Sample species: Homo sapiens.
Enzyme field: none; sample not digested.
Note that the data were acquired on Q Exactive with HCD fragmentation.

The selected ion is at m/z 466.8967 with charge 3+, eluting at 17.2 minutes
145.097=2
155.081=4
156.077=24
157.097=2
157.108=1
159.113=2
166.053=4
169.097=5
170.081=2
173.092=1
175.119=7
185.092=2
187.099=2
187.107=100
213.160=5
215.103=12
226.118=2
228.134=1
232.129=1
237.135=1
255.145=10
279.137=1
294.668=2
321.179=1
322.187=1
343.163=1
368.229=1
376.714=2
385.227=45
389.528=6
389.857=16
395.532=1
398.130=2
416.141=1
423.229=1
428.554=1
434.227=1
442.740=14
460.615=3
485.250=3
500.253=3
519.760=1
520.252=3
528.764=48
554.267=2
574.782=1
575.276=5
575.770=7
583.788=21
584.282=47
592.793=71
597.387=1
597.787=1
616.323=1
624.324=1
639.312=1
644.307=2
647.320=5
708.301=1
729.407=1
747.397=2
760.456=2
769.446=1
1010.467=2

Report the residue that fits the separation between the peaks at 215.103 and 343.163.
Delta = 128.060; match: glutamine (Q) (residue mass 128.059).

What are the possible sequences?
DVQGDDKRYFR
Confidence: 99%
Close rivals: none close

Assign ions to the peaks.
a2 at 187.107 | y9^2 at 592.793 | y8^2 at 528.764 | y9-NH3^2 at 584.282 | y5^2 at 385.227 | y9-H2O^2 at 583.788 | y6^2 at 442.740 | b2 at 215.103 | y1 at 175.119 | y8-NH3^2 at 520.252 | y3 at 485.250 | y7^2 at 500.253 | y5-NH3^2 at 376.714 | y6-NH3^2 at 434.227 | y8-H2O^2 at 519.760 | QGDD internal at 416.141 | y9^3 at 395.532 | y5 at 769.446 | VQ internal at 228.134 | y10^3 at 428.554 | y4-NH3 at 624.324 | y1-H2O at 157.108 | y2 at 322.187 | y4^2 at 321.179 | b3 at 343.163